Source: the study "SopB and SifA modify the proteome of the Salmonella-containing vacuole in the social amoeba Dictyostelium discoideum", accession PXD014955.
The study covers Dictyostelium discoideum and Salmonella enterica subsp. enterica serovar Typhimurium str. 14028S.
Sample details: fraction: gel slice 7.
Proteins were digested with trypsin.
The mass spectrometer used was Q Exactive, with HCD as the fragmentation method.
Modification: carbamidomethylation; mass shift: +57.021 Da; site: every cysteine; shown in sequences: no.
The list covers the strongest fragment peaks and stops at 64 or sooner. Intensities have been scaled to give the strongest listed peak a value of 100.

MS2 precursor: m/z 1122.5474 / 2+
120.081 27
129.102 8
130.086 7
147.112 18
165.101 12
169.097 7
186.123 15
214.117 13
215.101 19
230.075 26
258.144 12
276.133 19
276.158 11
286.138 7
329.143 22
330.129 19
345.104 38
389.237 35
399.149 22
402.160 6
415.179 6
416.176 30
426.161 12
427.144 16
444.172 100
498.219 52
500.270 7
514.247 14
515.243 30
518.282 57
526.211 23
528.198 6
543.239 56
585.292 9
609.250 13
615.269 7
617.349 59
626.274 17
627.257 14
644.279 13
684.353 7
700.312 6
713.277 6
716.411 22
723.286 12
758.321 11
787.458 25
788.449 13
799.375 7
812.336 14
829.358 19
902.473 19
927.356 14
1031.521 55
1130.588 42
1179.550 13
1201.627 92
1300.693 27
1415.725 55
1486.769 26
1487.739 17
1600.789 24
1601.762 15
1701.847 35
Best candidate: VDDNVTNADVAVEDAVVELEK (very strong, 99%)
Chemical formula: C94H154N24O39 | Mass error: -0.1 ppm | Explained intensity: 80% | Bond coverage: 19 of 20 | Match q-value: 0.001 | Organism: Dictyostelium discoideum
Assigned peaks:
- 444.172: b4
- 1201.627: y11
- 617.349: y5
- 518.282: y4
- 543.239: b5
- 1415.725: y13
- 1031.521: y9
- 1130.588: y10
- 345.104: internal DDN
- 389.237: y3
- 1701.847: y16
- 416.176: a4
- 515.243: a5
- 1300.693: y12
- 1486.769: y14
- 230.075: internal DN
- 787.458: y7
- 1600.789: y15
- 526.211: b5-NH3
- 716.411: y6
- 329.143: internal DNV
- 902.473: y8
- 330.129: b3
- 829.358: b8
- 215.101: b2
- 147.112: y1
- 626.274: b6-H2O
- 427.144: b4-NH3
- 186.123: internal NV-CO
- 927.356: b9-NH3
- 627.257: b6-NH3
- 812.336: b8-NH3
- 214.117: internal NV
- 644.279: b6
- 426.161: b4-H2O
- 258.144: y2-H2O
- 758.321: b7
- 276.158: y2
- 129.102: y1-H2O
- 130.086: y1-NH3
- 286.138: internal ADV
- 500.270: y4-H2O
- 402.160: internal TNAD
- 415.179: internal AVED